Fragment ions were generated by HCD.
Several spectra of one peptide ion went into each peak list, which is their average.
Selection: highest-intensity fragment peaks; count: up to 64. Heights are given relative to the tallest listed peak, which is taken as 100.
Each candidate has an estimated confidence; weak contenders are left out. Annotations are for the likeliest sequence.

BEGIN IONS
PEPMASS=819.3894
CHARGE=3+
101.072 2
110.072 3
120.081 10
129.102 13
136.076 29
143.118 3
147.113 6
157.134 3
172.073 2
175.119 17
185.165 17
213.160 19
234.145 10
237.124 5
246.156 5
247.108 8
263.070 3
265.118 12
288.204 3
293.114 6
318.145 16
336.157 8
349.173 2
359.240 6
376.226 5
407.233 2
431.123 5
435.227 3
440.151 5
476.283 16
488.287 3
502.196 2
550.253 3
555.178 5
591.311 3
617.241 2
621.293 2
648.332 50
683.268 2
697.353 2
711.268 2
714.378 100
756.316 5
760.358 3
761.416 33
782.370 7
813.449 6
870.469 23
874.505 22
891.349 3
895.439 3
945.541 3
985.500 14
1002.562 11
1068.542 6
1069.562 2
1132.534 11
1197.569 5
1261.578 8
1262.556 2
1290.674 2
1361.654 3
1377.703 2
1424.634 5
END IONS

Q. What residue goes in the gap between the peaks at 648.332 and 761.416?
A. gap=113.084; residue=leucine or isoleucine (L/I); residue mass=113.084

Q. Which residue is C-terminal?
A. It is arginine (R).

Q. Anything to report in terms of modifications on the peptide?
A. None to report.

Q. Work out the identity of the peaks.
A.
175.119	y1 +R
288.204	y2 +L
476.283	y4 +ST
591.311	y5 +D
648.332	y6 +G
761.416	y7 +L
874.505	y8 +L
945.541	y9 +A
1002.562	y10 +G
1290.674	y13 +SSN
1377.703	y14 +S
265.118	b2 +YT
336.157	b3 +A
435.227	b4 +V
550.253	b5 +D
621.293	b6 +A
247.108	b2-H2O
318.145	b3-H2O
237.124	a2
407.233	a4
172.073	internal NG
101.072	immonium Q
136.076	immonium Y

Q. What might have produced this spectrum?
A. YTAVDAGADSQSSSNGALLGDSTLR [99%]